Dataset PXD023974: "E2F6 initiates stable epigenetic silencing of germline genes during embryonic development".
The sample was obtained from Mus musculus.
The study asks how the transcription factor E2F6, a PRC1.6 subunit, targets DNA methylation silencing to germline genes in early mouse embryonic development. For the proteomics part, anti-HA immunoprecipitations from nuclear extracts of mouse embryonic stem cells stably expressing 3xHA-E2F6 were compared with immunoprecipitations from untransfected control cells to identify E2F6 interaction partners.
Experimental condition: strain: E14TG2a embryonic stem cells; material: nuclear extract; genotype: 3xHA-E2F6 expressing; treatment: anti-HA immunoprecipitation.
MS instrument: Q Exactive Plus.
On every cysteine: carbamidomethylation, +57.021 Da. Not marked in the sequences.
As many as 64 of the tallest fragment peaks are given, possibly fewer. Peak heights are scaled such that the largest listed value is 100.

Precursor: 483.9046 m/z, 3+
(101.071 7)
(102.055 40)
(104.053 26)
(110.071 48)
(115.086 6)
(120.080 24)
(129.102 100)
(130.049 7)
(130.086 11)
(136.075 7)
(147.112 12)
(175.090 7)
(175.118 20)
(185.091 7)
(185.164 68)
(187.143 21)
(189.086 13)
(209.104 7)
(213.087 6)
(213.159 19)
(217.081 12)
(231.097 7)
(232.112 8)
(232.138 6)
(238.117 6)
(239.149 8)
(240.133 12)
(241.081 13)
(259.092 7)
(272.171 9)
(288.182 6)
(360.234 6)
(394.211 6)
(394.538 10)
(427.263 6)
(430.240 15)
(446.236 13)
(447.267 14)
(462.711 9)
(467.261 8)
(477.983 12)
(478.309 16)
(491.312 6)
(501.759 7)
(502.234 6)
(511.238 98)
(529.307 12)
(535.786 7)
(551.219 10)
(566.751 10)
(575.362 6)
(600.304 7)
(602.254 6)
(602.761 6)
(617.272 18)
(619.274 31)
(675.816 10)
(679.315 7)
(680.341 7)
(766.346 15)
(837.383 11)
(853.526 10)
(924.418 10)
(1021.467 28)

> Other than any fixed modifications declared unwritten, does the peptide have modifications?
No reportable modification.

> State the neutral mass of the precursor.
1448.692 Da, obtained as 3 × (m/z − 1.00728).

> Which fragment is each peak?
y1 at 175.118; y4 at 551.219; y5 at 679.315; y6 at 766.346; y7 at 837.383; y8 at 924.418; y8++ at 462.711; y9 at 1021.467; y9++ at 511.238; y11++ at 619.274; y12++ at 675.816; b2 at 213.159; y9-H2O++ at 502.234; y10-H2O++ at 566.751; a2 at 185.164; int(PSASKE) at 600.304; immonium E at 102.055

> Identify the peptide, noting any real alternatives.
#1 VLSEPSASKECSR, 99%

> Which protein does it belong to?
N-acetyltransferase ESCO2 (Esco2, Q8CIB9), residues 499 to 511.

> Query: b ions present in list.
b2.

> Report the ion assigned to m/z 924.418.
m/z 924.418 is identified as y8, representing the last 8 residues (SASKECSR), charge 1+.

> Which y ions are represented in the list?
y1, y4, y5, y6, y7, y8, y9, y11 and y12.